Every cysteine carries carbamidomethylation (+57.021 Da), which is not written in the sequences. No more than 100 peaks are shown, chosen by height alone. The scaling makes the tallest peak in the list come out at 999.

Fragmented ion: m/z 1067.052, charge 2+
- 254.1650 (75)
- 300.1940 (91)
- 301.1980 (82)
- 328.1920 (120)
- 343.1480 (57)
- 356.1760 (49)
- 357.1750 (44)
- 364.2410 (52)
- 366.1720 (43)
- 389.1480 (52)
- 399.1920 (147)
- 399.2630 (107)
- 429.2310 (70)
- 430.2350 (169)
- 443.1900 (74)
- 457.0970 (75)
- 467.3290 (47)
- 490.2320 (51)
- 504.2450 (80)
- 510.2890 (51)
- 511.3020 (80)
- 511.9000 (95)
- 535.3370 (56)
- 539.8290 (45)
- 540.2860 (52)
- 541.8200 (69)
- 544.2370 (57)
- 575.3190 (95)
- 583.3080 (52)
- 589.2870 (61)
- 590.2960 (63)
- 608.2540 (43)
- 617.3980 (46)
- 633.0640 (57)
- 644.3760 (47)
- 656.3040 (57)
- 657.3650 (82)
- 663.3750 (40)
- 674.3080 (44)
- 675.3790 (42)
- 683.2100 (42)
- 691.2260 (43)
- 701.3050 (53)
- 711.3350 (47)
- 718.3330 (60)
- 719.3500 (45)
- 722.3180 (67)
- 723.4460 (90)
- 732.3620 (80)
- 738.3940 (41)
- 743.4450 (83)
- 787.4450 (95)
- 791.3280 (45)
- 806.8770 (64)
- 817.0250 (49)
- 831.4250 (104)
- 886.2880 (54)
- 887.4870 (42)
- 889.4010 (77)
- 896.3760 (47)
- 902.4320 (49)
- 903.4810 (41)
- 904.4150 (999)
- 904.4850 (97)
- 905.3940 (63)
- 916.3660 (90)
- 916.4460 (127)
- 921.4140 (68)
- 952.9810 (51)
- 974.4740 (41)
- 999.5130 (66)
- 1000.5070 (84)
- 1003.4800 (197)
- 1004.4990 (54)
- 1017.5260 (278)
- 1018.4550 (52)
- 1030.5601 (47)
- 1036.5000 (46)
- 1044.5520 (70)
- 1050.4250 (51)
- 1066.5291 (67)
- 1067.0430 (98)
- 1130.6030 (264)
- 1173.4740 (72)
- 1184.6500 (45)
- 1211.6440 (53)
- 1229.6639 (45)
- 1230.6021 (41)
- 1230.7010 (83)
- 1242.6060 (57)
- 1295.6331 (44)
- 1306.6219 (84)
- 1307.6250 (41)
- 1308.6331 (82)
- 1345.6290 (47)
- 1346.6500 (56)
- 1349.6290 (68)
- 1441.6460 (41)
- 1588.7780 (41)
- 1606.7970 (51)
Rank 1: VTVVEFLDNIVPSMDAEVR [0.99]
Mods: none | Explained intensity: 35% | Bond coverage: 9 of 18 | Source protein: Dihydrolipoyl dehydrogenase (CHLRE_18g749847v5, A8J1T4) | Species: Chlamydomonas reinhardtii | Order not fixed by the main ion series: V1-V3, E5-F6, P12-M14, D15-R19
Peaks accounted for:
  300.19 b3
  399.26 b4
  429.23 int(TVVE)
  510.29 b5-H2O
  589.29 y5
  657.37 b6-H2O
  675.38 b6
  903.48 b8
  904.42 y8
  999.51 b9-H2O
  1000.51 b9-NH3
  1003.48 y9
  1017.53 b9
  1067.04 prec^2
  1130.60 b10
  1211.64 b11-H2O
  1229.66 b11
  1230.60 y11
  1345.63 y12
  1588.78 y14-NH3

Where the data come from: Material from Chlamydomonas reinhardtii was analysed. Experimental condition: material: purified mitochondria; extract: immunoprecipitation eluate. The sample was digested using trypsin. These spectra were measured on Q Exactive.